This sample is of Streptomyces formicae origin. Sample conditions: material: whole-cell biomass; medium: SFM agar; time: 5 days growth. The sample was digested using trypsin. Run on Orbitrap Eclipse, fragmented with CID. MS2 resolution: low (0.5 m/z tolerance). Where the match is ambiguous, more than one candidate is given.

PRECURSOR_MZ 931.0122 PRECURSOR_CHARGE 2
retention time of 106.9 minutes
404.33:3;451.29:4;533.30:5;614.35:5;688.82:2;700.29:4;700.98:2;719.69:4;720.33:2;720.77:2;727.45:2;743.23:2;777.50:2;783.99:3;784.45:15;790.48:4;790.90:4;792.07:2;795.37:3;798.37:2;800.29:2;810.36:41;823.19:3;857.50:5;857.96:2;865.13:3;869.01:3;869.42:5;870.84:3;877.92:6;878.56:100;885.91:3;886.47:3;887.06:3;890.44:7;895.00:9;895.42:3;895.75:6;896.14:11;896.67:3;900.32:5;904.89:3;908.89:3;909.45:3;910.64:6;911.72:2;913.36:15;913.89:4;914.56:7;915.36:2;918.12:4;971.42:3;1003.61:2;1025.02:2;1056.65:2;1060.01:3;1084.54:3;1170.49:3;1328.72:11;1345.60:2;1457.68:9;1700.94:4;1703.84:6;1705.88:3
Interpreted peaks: 971.42 is y(8), 1084.54 is y(9), 1328.72 is y(11), 1457.68 is y(12), 404.33 is b(1), 533.30 is b(2), 777.50 is b(4), 890.44 is b(5), 1345.60 is b(9), 614.35 is y(5)-NH3, 800.29 is y(6)-NH3
Candidate sequences:
1. (tmtpro)-VEPFLGPWDDLLR (moderate, 80%)
2. another sequence or form (very low, 20%)
Measured neutral mass: 1860.010 Da